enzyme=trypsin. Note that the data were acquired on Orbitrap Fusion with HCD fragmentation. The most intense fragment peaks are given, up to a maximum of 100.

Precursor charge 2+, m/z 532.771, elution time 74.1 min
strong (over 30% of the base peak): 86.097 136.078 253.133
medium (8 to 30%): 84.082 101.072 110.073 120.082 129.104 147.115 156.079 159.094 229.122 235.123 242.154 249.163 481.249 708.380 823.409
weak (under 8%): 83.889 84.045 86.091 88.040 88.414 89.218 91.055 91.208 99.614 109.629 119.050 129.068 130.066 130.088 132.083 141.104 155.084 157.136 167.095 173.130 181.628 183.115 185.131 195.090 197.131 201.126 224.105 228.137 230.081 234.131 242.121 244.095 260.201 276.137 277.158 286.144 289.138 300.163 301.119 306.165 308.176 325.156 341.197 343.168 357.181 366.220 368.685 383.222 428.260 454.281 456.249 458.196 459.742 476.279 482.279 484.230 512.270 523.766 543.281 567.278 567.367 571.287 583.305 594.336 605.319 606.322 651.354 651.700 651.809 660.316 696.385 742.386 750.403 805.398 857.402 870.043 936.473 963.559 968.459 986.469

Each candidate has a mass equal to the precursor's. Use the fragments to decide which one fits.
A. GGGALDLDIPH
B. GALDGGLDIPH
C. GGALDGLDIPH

Final answer: B, GALDGGLDIPH. The number of matched b and y ions is 5 for A, 11 for B and 6 for C.

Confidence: 0.99
Peak labels: 253.133: y2, 86.097: imm. L/I, 823.409: y8, 235.123: y2-18, 708.380: y7, 156.079: y1, 229.122: int LD, 101.072: a2, 481.249: y4, 242.154: b3, 110.073: imm. H, 129.068: b2, 651.354: y6, 343.168: int LDGG, 366.220: y3, 201.126: int LD-28, 230.081: int DGG, 594.336: y5, 805.398: y8-18, 286.144: int LDG, 157.136: int AL-28, 357.181: b4, 88.040: imm. D, 185.131: int AL, 228.137: int GGL, 523.766: precursor-18^2+, 459.742: y9-18^2+